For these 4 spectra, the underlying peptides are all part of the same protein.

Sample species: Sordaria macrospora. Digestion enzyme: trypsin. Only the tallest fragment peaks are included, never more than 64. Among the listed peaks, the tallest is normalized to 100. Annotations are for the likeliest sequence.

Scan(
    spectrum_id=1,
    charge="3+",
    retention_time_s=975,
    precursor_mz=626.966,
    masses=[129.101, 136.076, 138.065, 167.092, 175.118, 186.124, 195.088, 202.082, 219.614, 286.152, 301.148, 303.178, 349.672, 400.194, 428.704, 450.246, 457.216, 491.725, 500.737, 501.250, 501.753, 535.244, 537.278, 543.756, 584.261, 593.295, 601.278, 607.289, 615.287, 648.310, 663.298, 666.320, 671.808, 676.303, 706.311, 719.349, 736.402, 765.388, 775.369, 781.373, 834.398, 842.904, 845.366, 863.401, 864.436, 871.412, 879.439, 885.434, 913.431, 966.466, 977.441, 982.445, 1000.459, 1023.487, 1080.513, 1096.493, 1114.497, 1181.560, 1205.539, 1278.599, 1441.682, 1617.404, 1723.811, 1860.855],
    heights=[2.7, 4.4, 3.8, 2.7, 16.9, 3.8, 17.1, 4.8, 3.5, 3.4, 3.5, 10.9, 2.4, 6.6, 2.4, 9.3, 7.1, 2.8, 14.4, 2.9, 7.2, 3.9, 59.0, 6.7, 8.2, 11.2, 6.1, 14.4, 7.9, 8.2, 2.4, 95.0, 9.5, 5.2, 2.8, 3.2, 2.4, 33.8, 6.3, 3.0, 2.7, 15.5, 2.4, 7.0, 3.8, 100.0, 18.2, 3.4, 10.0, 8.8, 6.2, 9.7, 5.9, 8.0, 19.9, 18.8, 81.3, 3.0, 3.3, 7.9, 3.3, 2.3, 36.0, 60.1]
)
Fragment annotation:
175.118: y1
303.178: y3
450.246: y4
537.278: y5
666.320: y6
765.388: y7
879.439: y8
966.466: y9
1023.487: y10
1080.513: y11
1181.560: y12
1278.599: y13
1441.682: y14
842.904: y16++
871.412: y17++
195.088: b2
219.614: b4++
601.278: b5
301.148: b5++
349.672: b6++
400.194: b7++
428.704: b8++
913.431: b9
457.216: b9++
1000.459: b10
500.737: b10++
1114.497: b11
607.289: b12++
671.808: b13++
286.152: y3-NH3
648.310: y6-H2O
834.398: y16-NH3++
1723.811: y17-H2O
584.261: b5-NH3
781.373: b7-H2O
982.445: b10-H2O
491.725: b10-H2O++
1096.493: b11-H2O
663.298: b13-NH3++
706.311: b14-H2O++
167.092: a2
885.434: a9
202.082: int SN
136.076: immonium Y
Putative peptide: HGSRYPTGGSNVESFGAR 0.99

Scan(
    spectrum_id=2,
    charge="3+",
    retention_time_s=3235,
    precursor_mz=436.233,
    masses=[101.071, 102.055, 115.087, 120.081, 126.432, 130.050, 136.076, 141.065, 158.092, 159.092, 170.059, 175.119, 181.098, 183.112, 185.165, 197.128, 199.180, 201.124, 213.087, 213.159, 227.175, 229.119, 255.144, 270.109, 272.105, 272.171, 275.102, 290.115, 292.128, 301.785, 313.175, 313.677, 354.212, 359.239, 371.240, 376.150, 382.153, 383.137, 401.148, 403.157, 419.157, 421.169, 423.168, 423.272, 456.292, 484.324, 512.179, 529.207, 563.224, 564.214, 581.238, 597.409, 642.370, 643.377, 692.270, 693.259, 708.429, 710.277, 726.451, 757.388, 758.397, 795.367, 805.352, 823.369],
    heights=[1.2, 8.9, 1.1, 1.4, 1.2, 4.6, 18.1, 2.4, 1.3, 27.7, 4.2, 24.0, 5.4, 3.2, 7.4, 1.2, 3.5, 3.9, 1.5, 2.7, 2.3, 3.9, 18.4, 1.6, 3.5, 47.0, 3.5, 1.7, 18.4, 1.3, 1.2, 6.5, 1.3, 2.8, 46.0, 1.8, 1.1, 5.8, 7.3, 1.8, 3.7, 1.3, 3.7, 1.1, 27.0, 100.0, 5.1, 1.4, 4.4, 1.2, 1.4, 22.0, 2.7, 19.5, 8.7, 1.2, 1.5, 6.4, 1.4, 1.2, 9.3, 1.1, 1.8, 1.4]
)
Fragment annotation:
175.119: y1
272.171: y2
371.240: y3
484.324: y4
597.409: y5
726.451: y6
292.128: b2
423.168: b3
581.238: b5
710.277: b6
823.369: b7
158.092: y1-NH3
255.144: y2-NH3
354.212: y3-NH3
275.102: b2-NH3
563.224: b5-H2O
564.214: b5-NH3
692.270: b6-H2O
693.259: b6-NH3
805.352: b7-H2O
795.367: a7
185.165: int LV-CO
197.128: int VP
199.180: int IL-CO
213.159: int LV
227.175: int IL
272.105: int MGT-H2O
290.115: int MGT
419.157: int MGTE
101.071: immonium Q
102.055: immonium E
136.076: immonium Y
Putative peptide: YQMGTEILVPR 0.99

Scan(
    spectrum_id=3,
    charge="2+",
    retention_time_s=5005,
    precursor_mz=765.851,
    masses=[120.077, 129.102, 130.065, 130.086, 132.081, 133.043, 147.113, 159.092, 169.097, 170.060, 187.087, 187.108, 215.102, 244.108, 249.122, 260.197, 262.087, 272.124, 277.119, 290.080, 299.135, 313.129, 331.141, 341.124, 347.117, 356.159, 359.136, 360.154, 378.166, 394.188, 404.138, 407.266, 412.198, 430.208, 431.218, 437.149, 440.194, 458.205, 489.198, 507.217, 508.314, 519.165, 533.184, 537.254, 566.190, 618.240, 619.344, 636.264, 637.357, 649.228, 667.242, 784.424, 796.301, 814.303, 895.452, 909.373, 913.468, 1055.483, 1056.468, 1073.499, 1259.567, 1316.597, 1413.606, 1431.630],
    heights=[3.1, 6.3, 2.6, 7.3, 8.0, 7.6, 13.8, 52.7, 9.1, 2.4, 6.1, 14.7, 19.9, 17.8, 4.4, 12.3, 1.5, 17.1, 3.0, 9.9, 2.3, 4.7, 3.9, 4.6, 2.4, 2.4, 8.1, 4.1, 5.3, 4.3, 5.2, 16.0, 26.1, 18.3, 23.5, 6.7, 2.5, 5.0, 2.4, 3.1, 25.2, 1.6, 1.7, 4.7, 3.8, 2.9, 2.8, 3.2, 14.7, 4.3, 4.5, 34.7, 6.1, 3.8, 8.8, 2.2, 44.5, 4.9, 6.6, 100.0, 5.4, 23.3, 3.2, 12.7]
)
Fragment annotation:
147.113: y1
260.197: y2
407.266: y3
508.314: y4
637.357: y5
784.424: y6
913.468: y7
1073.499: y8
537.254: y8++
1259.567: y9
1316.597: y10
1431.630: y11
215.102: b2
272.124: b3
458.205: b4
618.240: b5
129.102: y1-H2O
130.086: y1-NH3
619.344: y5-H2O
895.452: y7-H2O
1055.483: y8-H2O
1056.468: y8-NH3
1413.606: y11-H2O
440.194: b4-H2O
187.108: a2
430.208: a4
244.108: int GW
249.122: int TF
262.087: int C[+57.0215]E-CO
277.119: int EF
290.080: int C[+57.0215]E
347.117: int WC[+57.0215]
359.136: int DGW
360.154: int FET-H2O
378.166: int FET
404.138: int GWC[+57.0215]
437.149: int C[+57.0215]EF
519.165: int DGWC[+57.0215]
533.184: int GWC[+57.0215]E
566.190: int C[+57.0215]EFE
133.043: immonium C(cam)
159.092: immonium W
Putative peptide: VDGWC[+57.0215]EFETFLK 0.99

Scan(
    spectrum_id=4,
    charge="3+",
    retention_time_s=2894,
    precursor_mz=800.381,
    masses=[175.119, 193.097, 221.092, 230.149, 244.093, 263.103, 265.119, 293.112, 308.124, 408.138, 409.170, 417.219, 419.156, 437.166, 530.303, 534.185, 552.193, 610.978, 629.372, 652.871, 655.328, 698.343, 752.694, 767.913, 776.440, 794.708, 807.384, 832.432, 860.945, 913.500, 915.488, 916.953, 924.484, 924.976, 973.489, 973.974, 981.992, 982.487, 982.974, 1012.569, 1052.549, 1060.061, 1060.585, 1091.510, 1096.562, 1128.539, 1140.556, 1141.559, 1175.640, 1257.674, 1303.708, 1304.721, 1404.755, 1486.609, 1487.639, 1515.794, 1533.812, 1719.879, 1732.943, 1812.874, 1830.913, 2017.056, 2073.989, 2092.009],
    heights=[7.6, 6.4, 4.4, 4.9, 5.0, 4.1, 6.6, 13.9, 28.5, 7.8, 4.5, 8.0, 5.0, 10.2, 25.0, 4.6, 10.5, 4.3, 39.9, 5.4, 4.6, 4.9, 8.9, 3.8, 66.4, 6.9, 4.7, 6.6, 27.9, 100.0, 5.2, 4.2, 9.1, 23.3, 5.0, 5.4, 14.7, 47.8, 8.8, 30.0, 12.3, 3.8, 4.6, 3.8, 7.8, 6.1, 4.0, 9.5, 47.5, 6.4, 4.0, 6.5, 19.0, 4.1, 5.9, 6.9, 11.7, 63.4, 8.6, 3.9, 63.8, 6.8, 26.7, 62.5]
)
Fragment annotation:
175.119: y1
417.219: y3
530.303: y4
629.372: y5
776.440: y6
913.500: y7
1012.569: y8
1175.640: y9
1533.812: y12
1719.879: y14
981.992: y16++
2092.009: y17
308.124: b3
437.166: b4
552.193: b5
1515.794: y12-H2O
1830.913: y15-NH3
2073.989: y17-H2O
419.156: b4-H2O
534.185: b5-H2O
409.170: a4
794.708: p-NH3+++
193.097: int GY-CO
221.092: int GY
230.149: int TK
244.093: int DQ
265.119: int YE-CO
293.112: int YE
408.138: int YED
Putative peptide: SGYEDQGEETKYVHFVLNQR 0.99

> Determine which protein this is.
3-phytase (SMACR_02975, A0A8S8ZYR7).

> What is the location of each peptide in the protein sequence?
HGSRYPTGGSNVESFGAR (204-221), YQMGTEILVPR (243-253), SGYEDQGEETKYVHFVLNQR (531-550), VDGWCEFETFLK (566-577).

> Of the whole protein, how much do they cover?
A total of 61 of 599 residues (10%).